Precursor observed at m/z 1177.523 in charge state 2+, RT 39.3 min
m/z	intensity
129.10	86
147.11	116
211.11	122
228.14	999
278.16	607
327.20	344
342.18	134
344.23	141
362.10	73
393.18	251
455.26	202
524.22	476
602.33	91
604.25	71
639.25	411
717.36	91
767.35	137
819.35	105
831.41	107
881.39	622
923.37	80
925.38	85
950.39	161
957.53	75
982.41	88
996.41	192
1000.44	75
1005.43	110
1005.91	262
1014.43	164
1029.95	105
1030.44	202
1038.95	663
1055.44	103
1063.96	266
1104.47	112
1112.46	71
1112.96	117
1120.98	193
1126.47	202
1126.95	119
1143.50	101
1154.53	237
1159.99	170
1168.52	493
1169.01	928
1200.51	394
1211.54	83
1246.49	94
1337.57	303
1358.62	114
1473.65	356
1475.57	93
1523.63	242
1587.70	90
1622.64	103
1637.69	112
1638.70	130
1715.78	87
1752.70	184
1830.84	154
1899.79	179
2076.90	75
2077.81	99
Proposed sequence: INVQFN[+0.9840]NGEHGFDNKDMDMK
Probability: 95%
Mods: deamidation on N6 | Molecular formula: C99H148N28O35S2 | Matched intensity: 91% | Bond coverage: 18 of 19 | Source protein: Ectonucleotide pyrophosphatase/phosphodiesterase family member 7 (ENPP7, Q6UWV6) | Measured neutral mass: 2353.031 Da
Fragment matches: 147.11 -> y1 | 278.16 -> y2 | 393.18 -> y3 | 524.22 -> y4 | 639.25 -> y5 | 767.35 -> y6 | 881.39 -> y7 | 996.41 -> y8 | 1143.50 -> y9 | 1200.51 -> y10 | 1337.57 -> y11 | 1523.63 -> y13 | 1637.69 -> y14 | 819.35 -> y14++ | 1752.70 -> y15 | 1899.79 -> y16 | 950.39 -> y16++ | 1014.43 -> y17++ | 1063.96 -> y18++ | 1120.98 -> y19++ | 228.14 -> b2 | 327.20 -> b3 | 455.26 -> b4 | 602.33 -> b5 | 717.36 -> b6 | 831.41 -> b7 | 1154.53 -> b10 | 1211.54 -> b11 | 1358.62 -> b12 | 1473.65 -> b13 | 1587.70 -> b14 | 1715.78 -> b15 | 1830.84 -> b16 | 2076.90 -> b18 | 1038.95 -> b18++ | 1104.47 -> b19++ | 129.10 -> y1-H2O | 1126.47 -> y9-NH3 | 1005.43 -> y17-H2O++ | 1005.91 -> y17-NH3++ | 1055.44 -> y18-NH3++ | 1112.46 -> y19-NH3++ | 211.11 -> b2-NH3 | 1000.44 -> b9-NH3 | 1029.95 -> b18-H2O++ | 1030.44 -> b18-NH3++ | 1168.52 -> precursor-H2O++ | 1169.01 -> precursor-NH3++ | 342.18 -> internal-NVQ | 362.10 -> internal-DMD | 1112.96 -> y19-NH3++ 13C | 1638.70 -> y14 13C

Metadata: This sample is of Homo sapiens origin. Protein digestion was performed with trypsin. Fragmentation by HCD.